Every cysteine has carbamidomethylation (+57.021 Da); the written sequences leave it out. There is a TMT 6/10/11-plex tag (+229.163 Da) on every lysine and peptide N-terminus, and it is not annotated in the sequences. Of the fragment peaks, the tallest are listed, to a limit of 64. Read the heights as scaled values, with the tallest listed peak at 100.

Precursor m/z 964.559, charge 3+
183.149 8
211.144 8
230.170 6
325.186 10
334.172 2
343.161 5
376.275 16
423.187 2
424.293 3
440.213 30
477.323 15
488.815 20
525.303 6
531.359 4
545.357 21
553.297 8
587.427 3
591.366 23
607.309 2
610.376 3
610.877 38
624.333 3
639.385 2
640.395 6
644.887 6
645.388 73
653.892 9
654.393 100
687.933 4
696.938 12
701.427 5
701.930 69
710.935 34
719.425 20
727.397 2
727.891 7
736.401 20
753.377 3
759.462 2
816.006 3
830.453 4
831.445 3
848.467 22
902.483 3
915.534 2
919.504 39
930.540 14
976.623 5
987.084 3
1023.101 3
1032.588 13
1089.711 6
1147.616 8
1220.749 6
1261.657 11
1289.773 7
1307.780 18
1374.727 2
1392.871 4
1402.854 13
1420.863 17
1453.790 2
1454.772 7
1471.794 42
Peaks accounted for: {"y1+": 376.275, "y2+": 477.323, "y3+": 591.366, "y4+": 719.425, "y5+": 848.467, "y6+": 919.504, "y7+": 1032.588, "y8+": 1147.616, "y9+": 1261.657, "y11+": 1471.794, "y11++": 736.401, "b1+": 587.427, "b3++": 424.293, "b4+": 976.623, "b4++": 488.815, "b5+": 1089.711, "b5++": 545.357, "b6+": 1220.749, "b6++": 610.877, "b7+": 1307.780, "b7++": 654.393, "b8+": 1420.863, "b8++": 710.935, "b9++": 759.462, "b10++": 816.006, "b12++": 930.540, "b13++": 987.084, "y5-H2O+": 830.453, "y5-NH3+": 831.445, "y6-NH3+": 902.483, "y11-H2O+": 1453.790, "y11-NH3+": 1454.772, "y11-H2O++": 727.397, "y11-NH3++": 727.891, "b7-H2O+": 1289.773, "b7-H2O++": 645.388, "b8-H2O+": 1402.854, "b8-H2O++": 701.930, "a8+": 1392.871, "int(IP-CO)": 183.149, "int(IP)": 211.144, "int(PLN)": 325.186, "int(LND)": 343.161, "int(PLND)": 440.213, "int(PLNDI)": 553.297, "int(PLNDIA)": 624.333, "whole tag": 230.170}
Candidates: {"KLFEIMSIPLNDIAEQNTK": "99%"}
Modified residues: only the fixed ones
Formula: C122[13C]12H222N27[15N]3O37S
Theoretical neutral mass: 2890.6447 Da
Explained intensity: 91%
Bond coverage: 17 of 18
Protein: Glycine betaine/L-proline ABC transporter substrate-binding protein ProX (proX, A0A6P1ZF96)
Order not shown by the fragments: L2-F3

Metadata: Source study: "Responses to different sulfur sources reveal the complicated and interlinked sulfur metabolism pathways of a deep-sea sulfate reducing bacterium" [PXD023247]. The material is from Oceanidesulfovibrio marinus. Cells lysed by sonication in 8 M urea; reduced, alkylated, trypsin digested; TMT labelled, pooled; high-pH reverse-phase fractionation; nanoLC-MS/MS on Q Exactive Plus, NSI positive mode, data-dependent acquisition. Recorded for this sample: run type: fraction series; strain: CS1; material: cells. Proteins were proteolysed with trypsin. The instrument in this experiment was Q Exactive Plus; ions were fragmented by HCD.